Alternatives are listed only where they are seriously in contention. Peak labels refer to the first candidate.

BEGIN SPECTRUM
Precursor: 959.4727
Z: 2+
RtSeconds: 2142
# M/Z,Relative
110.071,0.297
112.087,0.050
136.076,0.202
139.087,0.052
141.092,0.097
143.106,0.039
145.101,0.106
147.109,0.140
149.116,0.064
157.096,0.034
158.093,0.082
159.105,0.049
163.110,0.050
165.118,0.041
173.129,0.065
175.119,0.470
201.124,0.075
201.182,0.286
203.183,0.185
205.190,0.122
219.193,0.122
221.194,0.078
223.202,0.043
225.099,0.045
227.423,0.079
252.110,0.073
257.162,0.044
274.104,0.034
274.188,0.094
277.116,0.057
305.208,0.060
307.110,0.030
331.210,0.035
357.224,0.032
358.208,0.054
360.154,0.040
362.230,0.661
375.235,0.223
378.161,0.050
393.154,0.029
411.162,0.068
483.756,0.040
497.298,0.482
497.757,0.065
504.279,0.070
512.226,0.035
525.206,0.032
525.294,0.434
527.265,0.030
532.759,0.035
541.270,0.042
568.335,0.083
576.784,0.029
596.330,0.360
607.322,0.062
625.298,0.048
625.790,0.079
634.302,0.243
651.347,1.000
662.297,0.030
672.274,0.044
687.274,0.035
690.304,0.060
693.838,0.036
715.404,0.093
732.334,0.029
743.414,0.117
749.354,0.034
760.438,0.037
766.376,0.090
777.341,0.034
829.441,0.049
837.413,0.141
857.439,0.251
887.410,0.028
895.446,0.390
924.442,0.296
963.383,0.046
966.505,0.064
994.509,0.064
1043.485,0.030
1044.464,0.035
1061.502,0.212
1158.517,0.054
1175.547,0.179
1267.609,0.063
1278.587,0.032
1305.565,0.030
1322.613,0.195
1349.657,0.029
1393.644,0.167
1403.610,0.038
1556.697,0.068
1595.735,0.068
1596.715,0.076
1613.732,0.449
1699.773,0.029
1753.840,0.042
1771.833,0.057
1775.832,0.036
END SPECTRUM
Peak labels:
  175.119 y1 +R
  274.188 y2 +V
  375.235 y3 +T
  504.279 y4 +E
  651.347 y5 +F
  766.376 y6 +D
  837.413 y7 +A
  924.442 y8 +S
  1061.502 y9 +H
  1175.547 y10 +N
  1322.613 y11 +F
  1393.644 y12 +A
  1556.697 y13 +Y
  362.230 b1 +[+304.2054]-G
  525.294 b2 +Y
  596.330 b3 +A
  743.414 b4 +F
  857.439 b5 +N
  994.509 b6 +H
  541.270 b7 2+ +S
  576.784 b8 2+ +A
  1267.609 b9 +D
  634.302 b9 2+
  158.093 y1-NH3
  257.162 y2-NH3
  357.224 y3-H2O
  358.208 y3-NH3
  749.354 y6-NH3
  1043.485 y9-H2O
  1044.464 y9-NH3
  1158.517 y10-NH3
  1305.565 y11-NH3
  532.759 b7-NH3 2+
  625.298 b9-H2O 2+
  625.790 b9-NH3 2+
  497.298 a2
  568.335 a3
  715.404 a4
  966.505 a6
  173.129 int. TV-CO
  201.124 int. TV
  225.099 int. HS
  252.110 int. NH
  274.104 int. SAD
  411.162 int. HSAD
  110.071 imm(H)
  112.087 imm(R-NH3)
  136.076 imm(Y)
Candidate sequences: {"[+304.2054]-GYAFNHSADFETVR": 0.99}
Calculated monoisotopic mass: 1916.9324 Da | Explained intensity: 67% | Cleavages seen: 13 of 13 | Order not fixed by the main ion series: none

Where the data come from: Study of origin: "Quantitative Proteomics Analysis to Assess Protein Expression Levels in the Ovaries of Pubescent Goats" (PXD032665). The sample analysed here came from Capra hircus. Experimental condition: strain: Anhui white goat; material: ovary; itraq mix: prepubertal and pubertal ovaries. Protease for the digest: trypsin. Spectrometer: Q Exactive HF.